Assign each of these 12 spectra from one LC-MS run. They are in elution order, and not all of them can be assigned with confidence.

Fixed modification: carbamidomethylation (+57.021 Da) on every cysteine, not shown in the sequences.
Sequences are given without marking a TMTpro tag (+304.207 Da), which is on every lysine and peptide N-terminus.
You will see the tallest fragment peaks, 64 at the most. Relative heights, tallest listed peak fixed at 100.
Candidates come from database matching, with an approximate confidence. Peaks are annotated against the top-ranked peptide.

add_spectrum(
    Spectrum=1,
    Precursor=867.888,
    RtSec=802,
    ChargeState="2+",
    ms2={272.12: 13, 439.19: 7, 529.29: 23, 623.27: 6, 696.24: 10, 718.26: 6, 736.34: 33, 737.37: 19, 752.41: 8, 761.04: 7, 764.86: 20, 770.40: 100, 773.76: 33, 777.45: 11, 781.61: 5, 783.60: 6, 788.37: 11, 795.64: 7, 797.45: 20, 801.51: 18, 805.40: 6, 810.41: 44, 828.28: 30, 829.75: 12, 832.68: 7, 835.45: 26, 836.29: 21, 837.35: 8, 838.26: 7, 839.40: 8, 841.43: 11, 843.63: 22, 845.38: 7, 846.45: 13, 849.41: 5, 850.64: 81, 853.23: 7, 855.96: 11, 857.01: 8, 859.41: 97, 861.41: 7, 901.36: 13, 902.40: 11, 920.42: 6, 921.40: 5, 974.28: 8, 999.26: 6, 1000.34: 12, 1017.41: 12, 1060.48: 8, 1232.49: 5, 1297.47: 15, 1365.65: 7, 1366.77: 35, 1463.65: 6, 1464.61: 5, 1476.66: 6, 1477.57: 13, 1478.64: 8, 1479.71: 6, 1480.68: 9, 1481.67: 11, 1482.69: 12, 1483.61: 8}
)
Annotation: y2 (272.12), y3 (439.19), y8 (999.26), b5 (736.34), b6 (849.41), b7 (920.42), b11 (1463.65), y5-H2O (696.24), y7-H3PO4 (788.37), y8-H3PO4 (901.36), b5-H2O (718.26), b11-H3PO4 (1365.65), b5 isotope (737.37), b11 isotope (1464.61)
Best candidate: TGTGDIATCDS[Phospho]PR
ID confidence: good
Precursor neutral mass: 1733.761 Da

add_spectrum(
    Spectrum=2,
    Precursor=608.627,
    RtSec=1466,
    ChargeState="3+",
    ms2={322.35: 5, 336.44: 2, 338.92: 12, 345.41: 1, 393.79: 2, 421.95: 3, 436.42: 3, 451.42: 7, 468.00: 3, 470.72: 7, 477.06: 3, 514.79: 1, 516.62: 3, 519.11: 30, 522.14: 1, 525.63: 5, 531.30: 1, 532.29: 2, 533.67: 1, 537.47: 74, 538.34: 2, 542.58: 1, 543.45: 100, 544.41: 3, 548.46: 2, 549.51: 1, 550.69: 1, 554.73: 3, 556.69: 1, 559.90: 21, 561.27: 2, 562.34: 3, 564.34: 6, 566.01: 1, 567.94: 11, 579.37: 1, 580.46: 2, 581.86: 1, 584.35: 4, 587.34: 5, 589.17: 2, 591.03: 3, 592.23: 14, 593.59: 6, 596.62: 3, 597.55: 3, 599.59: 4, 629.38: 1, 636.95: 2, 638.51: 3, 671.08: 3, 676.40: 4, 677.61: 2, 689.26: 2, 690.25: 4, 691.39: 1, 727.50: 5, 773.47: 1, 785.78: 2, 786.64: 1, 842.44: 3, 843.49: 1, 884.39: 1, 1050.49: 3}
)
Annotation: y1 (451.42), y3 (676.40), y3 2+ (338.92), y6 2+ (519.11), y7 2+ (567.94), b1 (436.42), b3 (690.25), y2-NH3 (562.34), y5-H3PO4 (842.44), b3-H3PO4 (592.23), b4-H3PO4 (689.26), b7-H3PO4 (1050.49), b9-H3PO4 2+ (638.51), b3 isotope (691.39)
Best candidate: MSS[Phospho]PPPS[Phospho]PQK
ID confidence: fair
Runners-up: MS[Phospho]SPPPS[Phospho]PQK (speculative)
The peaks do not settle the modification site.
Precursor neutral mass: 1822.859 Da

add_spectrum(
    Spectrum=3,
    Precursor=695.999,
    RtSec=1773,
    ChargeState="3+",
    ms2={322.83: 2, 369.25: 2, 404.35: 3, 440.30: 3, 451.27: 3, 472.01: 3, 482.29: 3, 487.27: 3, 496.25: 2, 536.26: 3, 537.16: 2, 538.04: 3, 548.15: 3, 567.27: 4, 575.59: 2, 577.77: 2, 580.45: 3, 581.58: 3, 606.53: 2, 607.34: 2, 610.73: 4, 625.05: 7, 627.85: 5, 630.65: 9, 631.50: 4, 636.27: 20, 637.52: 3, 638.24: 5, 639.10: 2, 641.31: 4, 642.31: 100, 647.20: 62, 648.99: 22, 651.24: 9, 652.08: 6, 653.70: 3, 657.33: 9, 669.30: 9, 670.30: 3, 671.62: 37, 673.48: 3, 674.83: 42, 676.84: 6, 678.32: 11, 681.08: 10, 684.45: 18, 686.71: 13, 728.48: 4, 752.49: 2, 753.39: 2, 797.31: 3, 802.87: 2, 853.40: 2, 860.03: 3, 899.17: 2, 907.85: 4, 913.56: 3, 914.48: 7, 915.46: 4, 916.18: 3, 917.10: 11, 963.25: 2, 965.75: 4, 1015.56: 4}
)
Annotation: y3 (369.25), y4 (482.29), y6 (728.48), y8 (1015.56), b3-H3PO4 2+ (322.83), b6-H3PO4 2+ (487.27), b7-H3PO4 2+ (538.04), b8-H3PO4 2+ (630.65)
Best candidate: RNS[Phospho]AEETWM[Oxidation]VIHGR
ID confidence: good
Precursor neutral mass: 2084.975 Da

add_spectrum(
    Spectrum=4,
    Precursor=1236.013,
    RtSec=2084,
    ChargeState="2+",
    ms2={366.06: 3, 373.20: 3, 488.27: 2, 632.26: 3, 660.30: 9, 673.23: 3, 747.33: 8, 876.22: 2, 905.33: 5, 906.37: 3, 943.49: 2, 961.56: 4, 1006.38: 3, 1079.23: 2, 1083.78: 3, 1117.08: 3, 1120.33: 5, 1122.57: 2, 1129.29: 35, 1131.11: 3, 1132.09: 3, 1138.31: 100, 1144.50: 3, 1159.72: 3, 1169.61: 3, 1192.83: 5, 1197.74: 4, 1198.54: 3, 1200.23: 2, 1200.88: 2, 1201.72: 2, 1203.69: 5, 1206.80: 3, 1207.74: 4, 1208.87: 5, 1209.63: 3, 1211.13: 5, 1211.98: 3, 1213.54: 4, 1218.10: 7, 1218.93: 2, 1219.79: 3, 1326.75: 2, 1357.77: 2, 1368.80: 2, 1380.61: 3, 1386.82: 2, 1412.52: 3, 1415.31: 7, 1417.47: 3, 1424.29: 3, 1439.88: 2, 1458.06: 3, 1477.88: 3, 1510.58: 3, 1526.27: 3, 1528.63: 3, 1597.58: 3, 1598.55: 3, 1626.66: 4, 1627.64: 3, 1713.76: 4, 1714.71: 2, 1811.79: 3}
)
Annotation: y3 (373.20), y4 (488.27), y6 (660.30), y8 (876.22), y13 (1510.58), b3 (632.26), b4 (747.33), b6 (961.56), b13 (1811.79), y13-H3PO4 (1412.52), y15-H3PO4 (1626.66), b6-H2O (943.49), b8-H3PO4 (1144.50), b9-H3PO4 (1201.72), b10-H3PO4 (1368.80), b12-H3PO4 (1598.55), b13-H3PO4 (1713.76), y15-H3PO4 isotope (1627.64), b13-H3PO4 isotope (1714.71)
Best candidate: EVVDTLS[Phospho]NGS[Phospho]ETDGDDTPR
ID confidence: tentative
Runners-up: EVVDTLS[Phospho]NGSET[Phospho]DGDDTPR (speculative); EVVDTLSNGS[Phospho]ET[Phospho]DGDDTPR (speculative)
The peaks do not settle the modification site.
Precursor neutral mass: 2470.011 Da

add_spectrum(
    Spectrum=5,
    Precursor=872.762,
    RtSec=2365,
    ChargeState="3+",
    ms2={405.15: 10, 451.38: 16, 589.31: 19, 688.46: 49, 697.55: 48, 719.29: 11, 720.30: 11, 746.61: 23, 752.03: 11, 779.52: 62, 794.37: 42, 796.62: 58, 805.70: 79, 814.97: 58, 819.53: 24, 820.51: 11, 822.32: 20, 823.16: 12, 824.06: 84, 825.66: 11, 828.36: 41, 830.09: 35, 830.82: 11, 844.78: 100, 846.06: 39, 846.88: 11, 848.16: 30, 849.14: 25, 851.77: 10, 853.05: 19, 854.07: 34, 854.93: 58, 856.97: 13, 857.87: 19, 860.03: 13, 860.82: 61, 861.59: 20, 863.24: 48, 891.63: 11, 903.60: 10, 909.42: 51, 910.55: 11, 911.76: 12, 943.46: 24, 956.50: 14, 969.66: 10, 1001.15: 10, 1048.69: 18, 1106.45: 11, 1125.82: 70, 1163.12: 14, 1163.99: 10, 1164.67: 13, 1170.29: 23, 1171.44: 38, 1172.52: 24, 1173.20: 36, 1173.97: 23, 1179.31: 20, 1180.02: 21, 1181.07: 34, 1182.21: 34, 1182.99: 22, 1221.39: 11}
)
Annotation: y3 (405.15), y5 (589.31), y10 2+ (746.61), y14 2+ (969.66), b5 (794.37), b6 (909.42), b9 2+ (779.52), y10-H3PO4 2+ (697.55), y13-H3PO4 2+ (863.24), b6-H2O (891.63), b11-H3PO4 2+ (857.87), b14-H3PO4 2+ (1001.15), y7 or y12-H3PO4 2+ (805.70), b6 isotope (910.55)
Best candidate: STSVDDTDKSS[Phospho]SEAIMVR
ID confidence: tentative
Runners-up: STSVDDTDKSSS[Phospho]EAIMVR (speculative); STSVDDTDKS[Phospho]SSEAIMVR (speculative)
The peaks do not settle the modification site.
Precursor neutral mass: 2615.264 Da

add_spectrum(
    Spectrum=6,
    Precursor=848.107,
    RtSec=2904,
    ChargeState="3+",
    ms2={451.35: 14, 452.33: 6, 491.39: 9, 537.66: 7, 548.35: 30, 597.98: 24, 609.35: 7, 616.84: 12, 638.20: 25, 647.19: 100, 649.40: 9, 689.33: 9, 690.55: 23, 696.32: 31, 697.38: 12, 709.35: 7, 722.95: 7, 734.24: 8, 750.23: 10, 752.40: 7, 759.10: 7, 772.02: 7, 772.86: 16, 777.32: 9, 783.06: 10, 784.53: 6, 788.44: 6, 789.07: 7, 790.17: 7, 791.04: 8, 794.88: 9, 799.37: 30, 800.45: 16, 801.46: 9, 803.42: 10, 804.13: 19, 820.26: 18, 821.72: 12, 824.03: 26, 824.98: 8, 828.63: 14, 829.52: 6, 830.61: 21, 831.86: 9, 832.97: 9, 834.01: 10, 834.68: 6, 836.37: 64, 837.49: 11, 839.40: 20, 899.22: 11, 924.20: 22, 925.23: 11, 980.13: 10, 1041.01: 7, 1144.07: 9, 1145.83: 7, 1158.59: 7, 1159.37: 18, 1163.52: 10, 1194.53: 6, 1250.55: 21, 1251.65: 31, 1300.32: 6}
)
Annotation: y1 (451.35), y2 (548.35), y4 (777.32), y9 2+ (647.19), y10 2+ (690.55), y15 2+ (924.20), b3 (696.32), b8 (1163.52), b9 (1250.55), b11 2+ (722.95), y9-H3PO4 (1194.53), y9-H3PO4 2+ (597.98), b9-H2O 2+ (616.84), b3 isotope (697.38)
Best candidate: EYVPPTATSPPS[Phospho]PGTQPK
ID confidence: good
Precursor neutral mass: 2541.299 Da

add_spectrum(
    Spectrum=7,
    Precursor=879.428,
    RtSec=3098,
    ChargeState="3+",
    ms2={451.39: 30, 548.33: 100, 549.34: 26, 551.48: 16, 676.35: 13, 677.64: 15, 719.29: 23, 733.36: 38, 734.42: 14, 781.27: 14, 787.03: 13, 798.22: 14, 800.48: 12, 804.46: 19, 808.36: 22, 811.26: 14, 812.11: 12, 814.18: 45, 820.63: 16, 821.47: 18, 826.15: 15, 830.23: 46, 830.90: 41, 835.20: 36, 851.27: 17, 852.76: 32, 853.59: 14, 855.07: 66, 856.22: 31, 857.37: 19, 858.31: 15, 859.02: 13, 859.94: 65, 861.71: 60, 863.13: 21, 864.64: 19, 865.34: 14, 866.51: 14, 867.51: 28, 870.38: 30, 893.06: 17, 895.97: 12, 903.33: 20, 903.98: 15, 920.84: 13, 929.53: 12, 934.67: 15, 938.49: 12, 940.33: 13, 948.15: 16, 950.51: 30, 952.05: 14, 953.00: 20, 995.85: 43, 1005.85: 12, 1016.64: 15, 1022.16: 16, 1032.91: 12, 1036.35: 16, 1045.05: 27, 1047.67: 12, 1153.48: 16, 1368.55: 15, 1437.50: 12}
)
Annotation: y1 (451.39), y2 (548.33), y3 (676.35), y4 (733.36), y8 2+ (551.48), b8 (1153.48), b10 (1368.55), b13 2+ (867.51), b14 2+ (895.97), b11-H3PO4 (1437.50), b11-H3PO4 2+ (719.29), b17-H3PO4 2+ (995.85), y6 or b15-H3PO4 2+ (903.33), y2 isotope (549.34), y4 isotope (734.42)
Best candidate: LSGDSEEMSQS[Phospho]PTGLGQPK
ID confidence: good
Runners-up: LSGDSEEMS[Phospho]QSPTGLGQPK (speculative)
The peaks do not settle the modification site.
Precursor neutral mass: 2635.262 Da

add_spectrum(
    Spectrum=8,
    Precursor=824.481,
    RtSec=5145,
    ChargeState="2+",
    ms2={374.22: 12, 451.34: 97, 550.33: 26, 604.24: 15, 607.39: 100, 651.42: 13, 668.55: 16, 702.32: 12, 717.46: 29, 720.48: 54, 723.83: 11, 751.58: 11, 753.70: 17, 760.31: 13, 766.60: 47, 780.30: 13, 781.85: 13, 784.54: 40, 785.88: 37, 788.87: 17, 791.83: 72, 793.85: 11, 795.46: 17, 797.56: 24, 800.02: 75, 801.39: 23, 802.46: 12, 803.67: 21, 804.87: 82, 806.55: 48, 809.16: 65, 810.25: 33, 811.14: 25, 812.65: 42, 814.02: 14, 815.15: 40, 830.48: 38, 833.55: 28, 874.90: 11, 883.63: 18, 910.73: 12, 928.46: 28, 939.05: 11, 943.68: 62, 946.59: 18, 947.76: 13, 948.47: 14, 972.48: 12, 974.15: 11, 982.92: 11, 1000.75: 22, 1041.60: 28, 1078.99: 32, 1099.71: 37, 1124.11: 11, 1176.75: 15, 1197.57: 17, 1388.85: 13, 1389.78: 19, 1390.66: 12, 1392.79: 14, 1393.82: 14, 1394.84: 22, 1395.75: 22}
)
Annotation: y1 (451.34), y2 (550.33), y3 (607.39), y4 (720.48), y5 (833.55), y6 (946.59), y8 (1176.75), b3 (702.32), b5 (928.46), b6 (1041.60), b8 (1197.57), b3-H3PO4 (604.24), b4-H3PO4 (717.46), b5-H3PO4 (830.48), b8-H3PO4 (1099.71), precursor-H2O 2+ (815.15), y6 isotope (947.76)
Best candidate: S[Phospho]TELLLGVK
ID confidence: good
Precursor neutral mass: 1646.947 Da

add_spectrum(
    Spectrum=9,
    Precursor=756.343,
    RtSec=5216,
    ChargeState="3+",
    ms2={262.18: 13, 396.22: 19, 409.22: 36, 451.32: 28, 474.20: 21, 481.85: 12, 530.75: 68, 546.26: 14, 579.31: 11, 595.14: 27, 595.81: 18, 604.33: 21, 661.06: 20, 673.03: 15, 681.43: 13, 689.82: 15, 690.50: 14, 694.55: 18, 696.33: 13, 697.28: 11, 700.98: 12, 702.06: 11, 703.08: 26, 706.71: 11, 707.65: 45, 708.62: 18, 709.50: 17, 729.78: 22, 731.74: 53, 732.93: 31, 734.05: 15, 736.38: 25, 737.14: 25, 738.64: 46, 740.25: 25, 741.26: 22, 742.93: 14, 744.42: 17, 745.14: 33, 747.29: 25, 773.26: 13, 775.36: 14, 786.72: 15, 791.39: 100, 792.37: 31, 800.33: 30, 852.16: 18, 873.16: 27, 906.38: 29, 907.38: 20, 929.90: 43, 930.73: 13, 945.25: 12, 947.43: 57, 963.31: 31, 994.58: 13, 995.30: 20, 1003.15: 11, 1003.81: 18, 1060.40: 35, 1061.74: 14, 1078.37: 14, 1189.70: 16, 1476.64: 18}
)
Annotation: y2 (262.18), y3 (409.22), y5 (579.31), y7 (791.39), y7 2+ (396.22), y8 (906.38), y9 (963.31), y10 (1078.37), y11 2+ (604.33), y12 2+ (661.06), b4 (800.33), b5 (947.43), b6 (1060.40), b9 2+ (681.43), b10 (1476.64), b14 2+ (929.90), b10-H3PO4 2+ (689.82), b10-H2O 2+ (729.78), b15-H2O 2+ (994.58), b6 2+ or y10-H2O 2+ (530.75), b10 2+ or b11-H3PO4 2+ (738.64), y7 isotope (792.37), y8 isotope (907.38)
Best candidate: AS[Phospho]QEFLEDGDPDGLFSR
ID confidence: firm
Precursor neutral mass: 2266.007 Da

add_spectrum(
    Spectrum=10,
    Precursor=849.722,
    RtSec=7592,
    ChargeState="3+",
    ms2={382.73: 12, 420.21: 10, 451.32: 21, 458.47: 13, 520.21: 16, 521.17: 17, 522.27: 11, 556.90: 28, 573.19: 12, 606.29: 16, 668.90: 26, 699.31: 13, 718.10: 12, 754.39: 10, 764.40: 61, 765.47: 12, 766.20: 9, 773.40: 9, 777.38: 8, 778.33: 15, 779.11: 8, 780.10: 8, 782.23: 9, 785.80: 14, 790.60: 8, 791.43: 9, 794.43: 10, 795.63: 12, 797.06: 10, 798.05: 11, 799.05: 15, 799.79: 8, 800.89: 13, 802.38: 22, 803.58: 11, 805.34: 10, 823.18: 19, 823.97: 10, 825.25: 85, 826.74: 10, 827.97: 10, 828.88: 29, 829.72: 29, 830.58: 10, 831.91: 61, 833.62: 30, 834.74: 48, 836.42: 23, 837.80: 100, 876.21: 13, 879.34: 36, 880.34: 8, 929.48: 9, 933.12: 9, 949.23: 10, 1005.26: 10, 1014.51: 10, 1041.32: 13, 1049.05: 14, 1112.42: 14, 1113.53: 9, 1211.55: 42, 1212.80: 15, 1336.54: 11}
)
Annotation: y4 (520.21), y6 (764.40), y6 2+ (382.73), y7 (879.34), y12 (1336.54), y12 2+ (668.90), b1 (420.21), b7 (1112.42), b8 (1211.55), b12 2+ (778.33), b13 2+ (834.74), b4-H3PO4 (699.31), b13-H3PO4 2+ (785.80), b7-H3PO4 or b16 2+ (1014.51), y6 isotope (765.47), y7 isotope (880.34), b7 isotope (1113.53)
Best candidate: DPLS[Phospho]PFAVGGDDLDPFGCQR
ID confidence: good
Precursor neutral mass: 2546.144 Da

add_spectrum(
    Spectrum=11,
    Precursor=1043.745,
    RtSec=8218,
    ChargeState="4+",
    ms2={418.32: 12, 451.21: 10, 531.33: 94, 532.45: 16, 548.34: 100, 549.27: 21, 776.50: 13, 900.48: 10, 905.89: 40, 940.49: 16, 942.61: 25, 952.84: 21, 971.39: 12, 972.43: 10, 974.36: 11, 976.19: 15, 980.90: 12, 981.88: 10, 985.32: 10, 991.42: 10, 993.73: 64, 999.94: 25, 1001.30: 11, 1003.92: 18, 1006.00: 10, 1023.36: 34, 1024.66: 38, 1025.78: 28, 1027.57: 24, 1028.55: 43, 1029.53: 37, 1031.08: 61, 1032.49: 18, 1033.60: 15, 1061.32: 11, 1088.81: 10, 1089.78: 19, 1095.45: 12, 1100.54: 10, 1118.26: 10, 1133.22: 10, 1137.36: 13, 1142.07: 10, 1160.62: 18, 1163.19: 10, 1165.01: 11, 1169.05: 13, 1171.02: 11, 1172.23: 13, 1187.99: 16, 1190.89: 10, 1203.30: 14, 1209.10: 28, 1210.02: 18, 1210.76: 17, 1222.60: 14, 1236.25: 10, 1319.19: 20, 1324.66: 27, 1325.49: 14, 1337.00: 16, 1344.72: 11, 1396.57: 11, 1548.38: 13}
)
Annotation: y1 (451.21), y2 (548.34), y4 (776.50), b1 (418.32), b2 (531.33), b8 (1100.54), b2 isotope (532.45), y2 isotope (549.27)
Best candidate: LLPPNSSSSS[Phospho]FSYQFSDLDSAAVDSDMYDLPK
ID confidence: speculative
Runners-up: LLPPNSSSSSFSYQFS[Phospho]DLDSAAVDSDMYDLPK (speculative); LLPPNSSSSSFS[Phospho]YQFSDLDSAAVDSDMYDLPK (speculative); LLPPNSSSS[Phospho]SFSYQFSDLDSAAVDSDMYDLPK (speculative)
The peaks do not settle the modification site.
Precursor neutral mass: 4170.951 Da

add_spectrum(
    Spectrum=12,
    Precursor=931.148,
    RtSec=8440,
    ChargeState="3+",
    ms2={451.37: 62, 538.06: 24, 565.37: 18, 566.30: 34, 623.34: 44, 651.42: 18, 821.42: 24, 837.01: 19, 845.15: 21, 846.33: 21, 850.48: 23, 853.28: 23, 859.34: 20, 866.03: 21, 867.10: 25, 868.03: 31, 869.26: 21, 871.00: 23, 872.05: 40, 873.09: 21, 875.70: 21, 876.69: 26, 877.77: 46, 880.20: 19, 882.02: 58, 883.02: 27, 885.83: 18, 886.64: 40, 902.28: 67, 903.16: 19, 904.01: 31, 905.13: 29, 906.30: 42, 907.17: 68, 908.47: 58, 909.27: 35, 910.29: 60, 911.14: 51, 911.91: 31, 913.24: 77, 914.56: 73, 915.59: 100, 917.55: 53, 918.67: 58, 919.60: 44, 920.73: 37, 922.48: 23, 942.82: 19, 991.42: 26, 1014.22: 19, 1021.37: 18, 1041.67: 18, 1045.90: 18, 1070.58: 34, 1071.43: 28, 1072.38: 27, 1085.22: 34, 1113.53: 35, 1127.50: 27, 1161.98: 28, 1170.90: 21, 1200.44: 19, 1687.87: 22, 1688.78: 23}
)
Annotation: y1 (451.37), y3 (623.34), y6 (908.47), b9 2+ (651.42), b13 2+ (885.83), b14 2+ (942.82), b17 2+ (1085.22), b19 2+ (1170.90), b13-H3PO4 2+ (837.01), b15-H3PO4 2+ (922.48), b19-H2O 2+ (1161.98), y2 or b3 (566.30), y17 2+ or b18 2+ (1113.53), b8 or y19 2+ (1200.44), y6 isotope (909.27)
Best candidate: SSSS[Phospho]PELQTLQDILGDLGDK
ID confidence: speculative
Runners-up: SSS[Phospho]SPELQTLQDILGDLGDK (speculative); SS[Phospho]SSPELQTLQDILGDLGDK (speculative); S[Phospho]SSSPELQTLQDILGDLGDK (speculative)
The peaks do not settle the modification site.
Precursor neutral mass: 2790.422 Da

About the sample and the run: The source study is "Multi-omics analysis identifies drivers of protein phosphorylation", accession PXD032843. Sample source (organism): Mus musculus. Sample details: strain: Collaborative Cross strains (mixed in multiplex); material: kidney; treatment: fasted 6 hours; extract: Fe-NTA phosphopeptide enrichment; multiplexed samples: male and female mice of 58 Collaborative Cross strains plus pooled reference. Cleaved with trypsin. Fragmentation was carried out by CID. MS2 resolution: low (0.5 m/z tolerance).